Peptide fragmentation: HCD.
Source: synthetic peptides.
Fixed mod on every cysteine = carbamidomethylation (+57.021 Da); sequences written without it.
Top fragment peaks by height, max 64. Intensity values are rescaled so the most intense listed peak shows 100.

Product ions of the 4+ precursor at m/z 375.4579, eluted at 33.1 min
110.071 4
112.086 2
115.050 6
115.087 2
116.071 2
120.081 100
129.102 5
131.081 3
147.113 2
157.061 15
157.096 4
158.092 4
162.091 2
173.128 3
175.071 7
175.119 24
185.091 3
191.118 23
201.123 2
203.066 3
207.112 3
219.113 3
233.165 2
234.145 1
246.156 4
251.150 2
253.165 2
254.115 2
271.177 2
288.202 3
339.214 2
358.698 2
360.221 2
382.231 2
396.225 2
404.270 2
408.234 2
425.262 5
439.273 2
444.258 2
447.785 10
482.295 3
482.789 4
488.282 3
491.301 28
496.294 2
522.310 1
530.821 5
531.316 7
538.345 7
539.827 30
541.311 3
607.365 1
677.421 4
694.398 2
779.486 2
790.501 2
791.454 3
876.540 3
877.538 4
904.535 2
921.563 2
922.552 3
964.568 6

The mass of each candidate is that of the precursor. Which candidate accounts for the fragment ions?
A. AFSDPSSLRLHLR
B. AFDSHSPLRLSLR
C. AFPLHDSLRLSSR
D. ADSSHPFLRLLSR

(A)
A count of matched b and y ions gives 10 for A, 5 for B, 2 for C and 1 for D.

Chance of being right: 0.99
Matched peaks: immonium H (110.071), immonium R-NH3 (112.086), immonium F (120.081), SS-H2O internal (157.061), PS-CO internal (157.096), y1-NH3+ (158.092), SL-CO internal (173.128), SS internal (175.071), y1+ (175.119), PS internal (185.091), a2+ (191.118), SL internal (201.123), SD internal (203.066), b2+ (219.113), LH internal (251.150), y2-NH3+ (271.177), y2+ (288.202), y5-NH3++ (339.214), y9+++ (360.221), y6++ (404.270), y3-NH3+ (408.234), y3+ (425.262), y7-NH3++ (439.273), SSLR internal (444.258), y7++ (447.785), y8-H2O++ (482.295), y8-NH3++ (482.789), y8++ (491.301), y9-H2O++ (530.821), y9-NH3++ (531.316), y4+ (538.345), y9++ (539.827), PSSLR internal (541.311), y5-NH3+ (677.421), y6-NH3+ (790.501), y7-NH3+ (877.538), y8-NH3+ (964.568)